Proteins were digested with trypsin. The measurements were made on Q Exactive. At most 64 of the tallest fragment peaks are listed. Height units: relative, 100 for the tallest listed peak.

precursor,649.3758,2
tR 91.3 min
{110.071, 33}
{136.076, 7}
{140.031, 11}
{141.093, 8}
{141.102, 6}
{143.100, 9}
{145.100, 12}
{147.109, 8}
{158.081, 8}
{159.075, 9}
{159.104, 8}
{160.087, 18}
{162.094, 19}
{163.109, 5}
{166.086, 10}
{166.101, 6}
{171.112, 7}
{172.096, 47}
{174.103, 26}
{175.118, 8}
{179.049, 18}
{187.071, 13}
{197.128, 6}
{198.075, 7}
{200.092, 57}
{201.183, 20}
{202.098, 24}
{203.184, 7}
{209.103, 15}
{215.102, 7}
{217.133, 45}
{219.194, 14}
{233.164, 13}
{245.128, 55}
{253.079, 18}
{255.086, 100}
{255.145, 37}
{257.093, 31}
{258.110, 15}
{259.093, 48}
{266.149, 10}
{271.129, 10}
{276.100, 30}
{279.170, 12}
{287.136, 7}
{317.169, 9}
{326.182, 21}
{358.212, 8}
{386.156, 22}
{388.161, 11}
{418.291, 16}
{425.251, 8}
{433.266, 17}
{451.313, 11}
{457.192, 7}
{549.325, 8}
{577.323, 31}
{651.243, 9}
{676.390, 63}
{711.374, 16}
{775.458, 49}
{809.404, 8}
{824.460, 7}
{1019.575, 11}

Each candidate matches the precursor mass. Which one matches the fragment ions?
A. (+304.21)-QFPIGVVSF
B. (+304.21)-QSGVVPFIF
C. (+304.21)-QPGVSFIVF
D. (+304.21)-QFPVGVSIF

Pick B, (+304.21)-QSGVVPFIF. Tally of matched b and y ions: 2 for A, 7 for B, 2 for C and 4 for D.

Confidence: very strong, 99%
Assigned peaks:
676.390 → b4
775.458 → b5
577.323 → b3
433.266 → b1
279.170 → y2
1019.575 → b7
166.086 → y1
549.325 → a3